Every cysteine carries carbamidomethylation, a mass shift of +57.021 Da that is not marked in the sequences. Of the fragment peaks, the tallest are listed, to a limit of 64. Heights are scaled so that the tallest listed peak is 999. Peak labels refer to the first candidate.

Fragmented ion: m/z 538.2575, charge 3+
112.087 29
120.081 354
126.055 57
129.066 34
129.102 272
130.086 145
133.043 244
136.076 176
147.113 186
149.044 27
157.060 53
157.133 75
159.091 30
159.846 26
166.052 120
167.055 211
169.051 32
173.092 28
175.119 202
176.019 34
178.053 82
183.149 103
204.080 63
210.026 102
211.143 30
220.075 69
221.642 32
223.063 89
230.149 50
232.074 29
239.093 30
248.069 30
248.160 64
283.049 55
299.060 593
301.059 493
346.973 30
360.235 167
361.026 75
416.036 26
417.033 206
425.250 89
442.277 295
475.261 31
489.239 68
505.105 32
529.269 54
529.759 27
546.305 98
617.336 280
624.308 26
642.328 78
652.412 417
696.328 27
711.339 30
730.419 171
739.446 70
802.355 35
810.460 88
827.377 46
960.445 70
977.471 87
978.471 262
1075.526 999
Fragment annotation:
- 175.119: y1
- 360.235: y3
- 475.261: y4
- 617.336: y6
- 730.419: y7
- 248.069: b2
- 529.269: y5-NH3
- 133.043: a1
- 220.075: a2
- 112.087: imm. R-NH3
- 120.081: imm. F
Top candidate: CSCASGFLLAADGKR - 99%
PTMs: only the fixed ones | Calculated mass: 1611.7497 Da | Precursor error: +0.6 ppm | Share of listed intensity explained: 20% | Backbone bonds with an ion: 6 of 14 | Taxon: Homo sapiens

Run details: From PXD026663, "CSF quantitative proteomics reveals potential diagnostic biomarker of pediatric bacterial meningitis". Biological source: Homo sapiens. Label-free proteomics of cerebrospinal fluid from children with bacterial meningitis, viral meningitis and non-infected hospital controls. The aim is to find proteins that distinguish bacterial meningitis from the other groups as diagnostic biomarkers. The sample: material: cerebrospinal fluid. Protein cleavage by trypsin. What were the spectra measured on? Q Exactive. Fragment peaks have been charge-reduced to 1+ wherever their charge could be determined.